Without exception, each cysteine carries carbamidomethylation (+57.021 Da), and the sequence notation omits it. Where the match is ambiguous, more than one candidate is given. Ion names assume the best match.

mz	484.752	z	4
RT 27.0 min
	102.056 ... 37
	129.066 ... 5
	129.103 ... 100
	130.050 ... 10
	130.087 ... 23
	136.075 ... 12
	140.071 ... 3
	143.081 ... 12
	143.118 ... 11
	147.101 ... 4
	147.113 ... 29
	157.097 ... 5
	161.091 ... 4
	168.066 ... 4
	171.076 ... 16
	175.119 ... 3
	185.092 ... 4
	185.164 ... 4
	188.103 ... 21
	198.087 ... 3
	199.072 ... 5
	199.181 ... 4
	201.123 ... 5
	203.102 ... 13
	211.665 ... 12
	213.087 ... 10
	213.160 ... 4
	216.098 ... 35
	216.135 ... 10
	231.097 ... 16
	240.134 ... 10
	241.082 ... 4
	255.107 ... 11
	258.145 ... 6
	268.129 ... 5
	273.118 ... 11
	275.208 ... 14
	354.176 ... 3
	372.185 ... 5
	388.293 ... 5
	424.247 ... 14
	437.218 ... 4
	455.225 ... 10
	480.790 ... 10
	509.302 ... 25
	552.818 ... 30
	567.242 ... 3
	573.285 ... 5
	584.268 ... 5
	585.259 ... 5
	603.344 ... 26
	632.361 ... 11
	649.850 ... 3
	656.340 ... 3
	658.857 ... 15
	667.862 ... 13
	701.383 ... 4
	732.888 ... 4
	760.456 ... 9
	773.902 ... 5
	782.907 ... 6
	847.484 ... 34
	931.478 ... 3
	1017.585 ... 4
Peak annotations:
147.113	y_1 +K
275.208	y_2 +K
388.293	y_3 +I
632.361	y_5 +DE
760.456	y_6 +K
847.484	y_7 +S
424.247	y_7^2+
480.790	y_8^2+ +I
1017.585	y_9 +G
509.302	y_9^2+
552.818	y_10^2+ +S
603.344	y_11^2+ +T
667.862	y_12^2+ +E
782.907	y_14^2+ +TE
216.098	b_2 +NT
273.118	b_3 +G
372.185	b_4 +V
129.103	y_1-H2O
130.087	y_1-NH3
658.857	y_12-H2O^2+
773.902	y_14-H2O^2+
198.087	b_2-H2O
199.072	b_2-NH3
255.107	b_3-H2O
354.176	b_4-H2O
455.225	b_5-H2O
584.268	b_6-H2O
585.259	b_6-NH3
188.103	a_2
157.097	int. GV
201.123	int. VT
203.102	int. TE-CO
213.087	int. TE-H2O
216.135	int. SK
231.097	int. TE
240.134	int. TGV-H2O
258.145	int. TGV
102.056	imm. E
Assignment: NTGVTEETSGISKDEIKK
Conf.: very high
PTMs: none
Calculated monoisotopic mass: 1934.9797 Da
Backbone bonds with an ion: 14 of 17
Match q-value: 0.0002
Protein: Glycine reductase complex component C subunit beta (Protein PC beta) (grdC, Q185M4)
Species: Clostridioides difficile
Neutral mass: 1934.979 Da
Order not fixed by the main ion series: N1-T2, T5-E6, D14-E15

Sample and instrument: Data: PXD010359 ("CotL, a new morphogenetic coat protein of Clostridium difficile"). The biological material was derived from Clostridioides difficile 630. Spore protein pellets in 8 M urea/100 mM NH4HCO3, sonicated, reduced (TCEP), alkylated (iodoacetamide), digested with Lys-C then trypsin, C18 desalted; nLC-1000 coupled to Q Exactive HF, DDA. The sample: strain: 630; material: spores; extract: total spore proteins, urea 8 M. Digestion: trypsin. The mass spectrometer used was Q Exactive HF, with HCD as the fragmentation method.